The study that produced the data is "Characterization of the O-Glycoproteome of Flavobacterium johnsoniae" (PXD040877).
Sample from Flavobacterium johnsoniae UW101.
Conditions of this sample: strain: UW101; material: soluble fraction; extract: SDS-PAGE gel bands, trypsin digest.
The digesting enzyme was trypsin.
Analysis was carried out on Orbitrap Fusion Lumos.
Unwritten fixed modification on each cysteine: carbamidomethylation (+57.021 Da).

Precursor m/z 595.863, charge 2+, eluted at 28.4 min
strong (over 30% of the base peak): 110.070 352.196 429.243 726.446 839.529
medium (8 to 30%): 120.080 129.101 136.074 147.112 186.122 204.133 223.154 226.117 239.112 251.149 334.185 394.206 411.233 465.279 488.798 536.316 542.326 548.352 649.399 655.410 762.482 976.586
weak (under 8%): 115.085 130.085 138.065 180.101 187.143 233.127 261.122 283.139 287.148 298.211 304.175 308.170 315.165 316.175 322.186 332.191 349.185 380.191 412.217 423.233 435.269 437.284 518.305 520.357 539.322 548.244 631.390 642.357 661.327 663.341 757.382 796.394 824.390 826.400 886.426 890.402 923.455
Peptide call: ITHLALLPQGK
Est. probability: 0.99
Modified residues: none
Molecular formula: C55H95N15O14
Calculated mass: 1189.7183 Da
Matched intensity: 79%
Taxon: Flavobacterium johnsoniae
Labelled peaks:
429.243  y4
726.446  y7
352.196  b3
110.070  imm. H
839.529  y8
488.798  y9^2
649.399  b6
226.117  internal PQ
251.149  internal HL
334.185  b3-H2O
204.133  y2
536.316  b5
223.154  internal HL-CO
542.326  y5
129.101  y1-H2O
239.112  internal TH
465.279  b4
762.482  b7
655.410  y6
186.122  y2-H2O
411.233  y4-H2O
976.586  y9
147.112  y1
187.143  a2
435.269  internal HLAL
315.165  y3-NH3
332.191  y3
423.233  internal THLA
412.217  y4-NH3
298.211  internal LAL
322.186  internal HLA
283.139  internal PQG
130.085  y1-NH3
631.390  b6-H2O
539.322  y10^2
437.284  a4
518.305  b5-H2O